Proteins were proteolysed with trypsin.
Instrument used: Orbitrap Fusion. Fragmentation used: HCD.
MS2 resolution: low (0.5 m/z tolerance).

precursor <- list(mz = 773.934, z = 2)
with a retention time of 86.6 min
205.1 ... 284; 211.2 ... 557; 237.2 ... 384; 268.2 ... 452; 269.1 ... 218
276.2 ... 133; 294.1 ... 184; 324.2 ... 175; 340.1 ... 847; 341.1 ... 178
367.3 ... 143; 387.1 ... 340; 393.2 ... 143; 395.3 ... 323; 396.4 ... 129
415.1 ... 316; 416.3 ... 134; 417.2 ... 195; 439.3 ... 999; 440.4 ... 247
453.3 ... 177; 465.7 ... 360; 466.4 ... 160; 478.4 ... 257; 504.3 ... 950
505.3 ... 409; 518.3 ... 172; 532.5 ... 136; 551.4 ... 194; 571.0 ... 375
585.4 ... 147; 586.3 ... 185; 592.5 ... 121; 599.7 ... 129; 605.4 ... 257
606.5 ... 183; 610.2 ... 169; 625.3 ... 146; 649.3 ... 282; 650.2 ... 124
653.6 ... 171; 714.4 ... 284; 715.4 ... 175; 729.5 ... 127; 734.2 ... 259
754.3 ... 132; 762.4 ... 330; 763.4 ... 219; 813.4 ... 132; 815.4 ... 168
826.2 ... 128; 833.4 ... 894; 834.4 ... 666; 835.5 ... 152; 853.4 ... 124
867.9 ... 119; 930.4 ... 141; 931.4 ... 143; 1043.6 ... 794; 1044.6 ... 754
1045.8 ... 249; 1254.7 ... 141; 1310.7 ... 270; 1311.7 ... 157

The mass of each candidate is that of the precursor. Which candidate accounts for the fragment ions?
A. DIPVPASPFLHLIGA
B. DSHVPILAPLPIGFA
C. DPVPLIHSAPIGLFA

Choose B, DSHVPILAPLPIGFA.

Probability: 99%
Explained peaks: 237.2 [y2] | 276.2 [y3-H2O] | 294.1 [y3] | 340.1 [b3] | 417.2 [b8^2+] | 439.3 [b4] | 440.4 [b4 isotope] | 465.7 [b9^2+] | 504.3 [y5] | 505.3 [y5 isotope] | 518.3 [b5-H2O] | 571.0 [b11^2+] | 649.3 [b6] | 650.2 [b6 isotope] | 714.4 [y7] | 729.5 [b14^2+] | 762.4 [b7] | 815.4 [b8-H2O] | 833.4 [b8] | 930.4 [b9] | 1043.6 [b10] | 1310.7 [b13] | 1311.7 [b13 isotope]